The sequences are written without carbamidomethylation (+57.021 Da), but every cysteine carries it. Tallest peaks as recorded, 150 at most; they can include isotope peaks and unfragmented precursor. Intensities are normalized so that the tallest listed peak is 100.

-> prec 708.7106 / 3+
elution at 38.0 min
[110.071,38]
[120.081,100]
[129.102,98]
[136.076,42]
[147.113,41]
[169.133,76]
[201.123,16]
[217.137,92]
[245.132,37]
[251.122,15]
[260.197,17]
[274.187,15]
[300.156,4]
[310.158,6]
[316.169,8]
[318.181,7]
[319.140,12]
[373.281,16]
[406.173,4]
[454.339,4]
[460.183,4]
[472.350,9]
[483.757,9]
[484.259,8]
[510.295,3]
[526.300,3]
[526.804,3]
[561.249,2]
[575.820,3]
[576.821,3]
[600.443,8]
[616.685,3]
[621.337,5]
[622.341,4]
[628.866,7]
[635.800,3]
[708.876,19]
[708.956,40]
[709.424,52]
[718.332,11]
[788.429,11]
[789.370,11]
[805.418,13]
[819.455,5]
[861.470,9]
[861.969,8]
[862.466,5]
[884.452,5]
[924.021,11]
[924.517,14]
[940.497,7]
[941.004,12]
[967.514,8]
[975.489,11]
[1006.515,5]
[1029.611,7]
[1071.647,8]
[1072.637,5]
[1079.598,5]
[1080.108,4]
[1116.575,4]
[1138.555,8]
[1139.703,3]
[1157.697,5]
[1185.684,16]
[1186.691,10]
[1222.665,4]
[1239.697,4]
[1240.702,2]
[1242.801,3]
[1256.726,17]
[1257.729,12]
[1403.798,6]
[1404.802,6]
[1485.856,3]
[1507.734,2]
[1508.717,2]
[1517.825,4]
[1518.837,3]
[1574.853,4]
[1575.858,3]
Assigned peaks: 147.11: y1 | 260.20: y2 | 373.28: y3 | 472.35: y4 | 600.44: y5 | 1071.65: y9 | 1185.68: y10 | 1256.73: y11 | 628.87: y11^2 | 1403.80: y12 | 1517.83: y13 | 1574.85: y14 | 861.47: y15^2 | 940.50: y17^2 | 245.13: b2 | 316.17: b3 | 129.10: y1-H2O | 454.34: y4-H2O | 1239.70: y11-NH3 | 217.14: a2 | 319.14: int. FGN | 406.17: int. SFGN | 120.08: imm(F) | 861.97: y15^2+i | 862.47: y15^2+2i | 941.00: y17^2+i | 1186.69: y10+i | 1240.70: y11-NH3+i | 1257.73: y11+i | 1404.80: y12+i | 1518.84: y13+i | 1575.86: y14+i
Call: IMASFGNFANDNEIKVLLK - confident
Formula: C96H154N24O28S; Calculated mass: 2123.1085 Da; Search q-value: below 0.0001; Protein match: Huntingtin (HTT, P42858); Measured neutral mass: 2123.110 Da

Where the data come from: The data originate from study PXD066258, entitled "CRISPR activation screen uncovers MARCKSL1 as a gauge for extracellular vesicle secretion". Taxon: Homo sapiens. Enzymatic digestion was performed using trypsin. Peptide fragmentation: HCD.